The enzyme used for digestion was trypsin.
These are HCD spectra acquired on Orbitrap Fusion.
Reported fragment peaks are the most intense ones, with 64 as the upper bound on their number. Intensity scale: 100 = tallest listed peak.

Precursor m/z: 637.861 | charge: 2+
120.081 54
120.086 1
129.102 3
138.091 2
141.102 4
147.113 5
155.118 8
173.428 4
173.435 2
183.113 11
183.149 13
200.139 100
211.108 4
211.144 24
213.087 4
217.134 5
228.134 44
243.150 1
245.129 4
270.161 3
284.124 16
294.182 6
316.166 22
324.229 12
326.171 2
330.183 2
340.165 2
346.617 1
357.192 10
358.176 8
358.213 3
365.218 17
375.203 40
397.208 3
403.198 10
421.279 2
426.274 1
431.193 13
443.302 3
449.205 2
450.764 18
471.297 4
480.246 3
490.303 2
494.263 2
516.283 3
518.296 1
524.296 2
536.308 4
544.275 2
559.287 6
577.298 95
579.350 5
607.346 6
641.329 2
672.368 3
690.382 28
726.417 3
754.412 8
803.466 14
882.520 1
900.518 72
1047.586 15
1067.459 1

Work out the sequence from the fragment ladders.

From precursor m/z 637.861 and charge 2+, the neutral mass comes to 1273.707 Da.

Reading from the C-terminal end, the y series starts at water plus a proton (19.018):
y1 147.113: +128.095 = K
y2 294.182: +147.069 = F
y3 365.218: +71.036 = A
y4 480.246: +115.028 = D
y5 577.298: +97.052 = P
y6 690.382: +113.084 = L/I
y7 803.466: +113.084 = L/I
y8 900.518: +97.052 = P
y9 1047.586: +147.068 = F
Going from the last y ion to the whole peptide (MH+): 227.13 = a gap that may be A + R, or L/I + N, or Q + V (this step gives no order)

In the b series, reading runs from the N-terminus and begins at a proton (1.007):
b2 228.134: +227.127 = a gap that may be A + R, or L/I + N, or Q + V (this step gives no order)
b3 375.203: +147.069 = F

From these steps alone: [227.127]FPLLPDAFK. L stands for leucine or isoleucine, which have the same mass.

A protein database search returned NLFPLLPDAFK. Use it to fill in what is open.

227.127: NL, 227.127 by calculation
The peptide's calculated mass is 1273.707 Da.

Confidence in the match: 0.99
Fragment ions: 120.081 = imm. F, 129.102 = y1-H2O, 147.113 = y1, 183.149 = internal PL-CO, 200.139 = a2, 211.108 = b2-NH3, 211.144 = internal PL, 213.087 = internal PD, 217.134 = internal FP-CO, 228.134 = b2, 245.129 = internal FP, 284.124 = internal PDA, 294.182 = y2, 324.229 = internal PLL, 326.171 = internal LPD, 357.192 = b3-H2O, 358.176 = b3-NH3, 358.213 = internal LFP, 365.218 = y3, 375.203 = b3, 397.208 = internal LPDA, 421.279 = internal PLLP, 431.193 = internal PDAF, 450.764 = y8++, 471.297 = internal LFPL, 480.246 = y4, 524.296 = y9++, 536.308 = internal PLLPD, 559.287 = y5-H2O, 577.298 = y5, 607.346 = internal PLLPDA, 672.368 = y6-H2O, 690.382 = y6, 803.466 = y7, 900.518 = y8, 1047.586 = y9